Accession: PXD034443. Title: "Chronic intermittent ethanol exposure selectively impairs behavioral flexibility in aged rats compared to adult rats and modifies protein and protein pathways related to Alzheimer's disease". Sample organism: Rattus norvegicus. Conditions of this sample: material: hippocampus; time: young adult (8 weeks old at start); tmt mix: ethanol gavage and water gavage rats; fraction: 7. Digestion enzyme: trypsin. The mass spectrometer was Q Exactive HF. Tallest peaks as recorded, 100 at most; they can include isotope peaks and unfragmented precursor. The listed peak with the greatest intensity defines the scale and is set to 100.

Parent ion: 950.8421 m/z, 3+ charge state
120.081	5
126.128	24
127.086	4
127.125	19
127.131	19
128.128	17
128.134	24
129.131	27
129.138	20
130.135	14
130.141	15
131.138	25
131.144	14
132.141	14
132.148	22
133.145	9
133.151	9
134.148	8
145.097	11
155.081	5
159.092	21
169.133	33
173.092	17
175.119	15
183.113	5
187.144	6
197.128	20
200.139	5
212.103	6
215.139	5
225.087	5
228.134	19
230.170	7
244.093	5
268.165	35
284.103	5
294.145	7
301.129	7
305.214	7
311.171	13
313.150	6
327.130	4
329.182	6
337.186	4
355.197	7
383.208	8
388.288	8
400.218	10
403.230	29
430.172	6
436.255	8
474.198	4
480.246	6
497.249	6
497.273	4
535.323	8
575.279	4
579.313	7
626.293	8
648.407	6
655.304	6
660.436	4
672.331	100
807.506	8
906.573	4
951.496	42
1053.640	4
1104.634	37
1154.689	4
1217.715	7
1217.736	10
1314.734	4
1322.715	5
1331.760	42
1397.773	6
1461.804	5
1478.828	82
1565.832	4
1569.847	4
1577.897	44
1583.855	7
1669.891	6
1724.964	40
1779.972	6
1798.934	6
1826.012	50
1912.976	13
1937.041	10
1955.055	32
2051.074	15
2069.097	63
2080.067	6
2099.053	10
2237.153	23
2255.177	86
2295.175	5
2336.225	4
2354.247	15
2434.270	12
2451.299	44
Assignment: ATLNPVWNETFVFNLK(tmtpro)PGDVER (prob. 99%)
Modified residues: a TMTpro tag on K16 | Molecular formula: C125[13C]7H201N31[15N]2O37 | Precursor mass error: +0.3 ppm | Intensity explained: 85% | Cleavages seen: 17 of 21 | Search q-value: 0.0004 | Protein: Protein kinase C gamma type (Prkcg, P63319) | Species: Rattus norvegicus | Neutral mass: 2849.504 Da | Residues whose order the peaks leave open: A1-T2, L3-N4, G18-D19, V20-E21
Explained peaks: 175.119 is y1, 403.230 is y3, 575.279 is y5, 672.331 is y6, 1104.634 is y7, 1217.715 is y8, 1331.760 is y9, 1478.828 is y10, 1577.897 is y11, 1724.964 is y12, 1826.012 is y13, 1955.055 is y14, 2069.097 is y15, 2255.177 is y16, 2354.247 is y17, 2451.299 is y18, 173.092 is b2, 400.218 is b4, 497.273 is b5, 655.304 is y6-NH3, 1314.734 is y9-NH3, 1461.804 is y10-NH3, 1937.041 is y14-H2O, 2051.074 is y15-H2O, 2237.153 is y16-H2O, 2336.225 is y17-H2O, 2434.270 is y18-NH3, 155.081 is b2-H2O, 268.165 is b3-H2O, 480.246 is b5-NH3, 579.313 is b6-NH3, 145.097 is a2, 169.133 is int. PV-CO, 187.144 is int. TL-CO, 197.128 is int. PV, 200.139 is int. LN-CO, 212.103 is int. NP, 215.139 is int. TL, 228.134 is int. LN, 244.093 is int. NE, 301.129 is int. WN, 311.171 is int. NPV, 329.182 is int. TLN, 383.208 is int. PVW, 430.172 is int. WNE, 497.249 is int. NPVW, 626.293 is int. PVWNE, 660.436 is int. NLK(tmtpro), 807.506 is int. FNLK(tmtpro), 120.081 is F immonium, 159.092 is W immonium, 305.214 is cleaved tag, 126.128 is reporter, 127.125 is reporter, 127.131 is reporter, 128.128 is reporter, 128.134 is reporter, 129.131 is reporter, 129.138 is reporter, 130.135 is reporter, 130.141 is reporter, 131.138 is reporter, 131.144 is reporter, 132.141 is reporter, 132.148 is reporter, 133.145 is reporter, 133.151 is reporter, 134.148 is reporter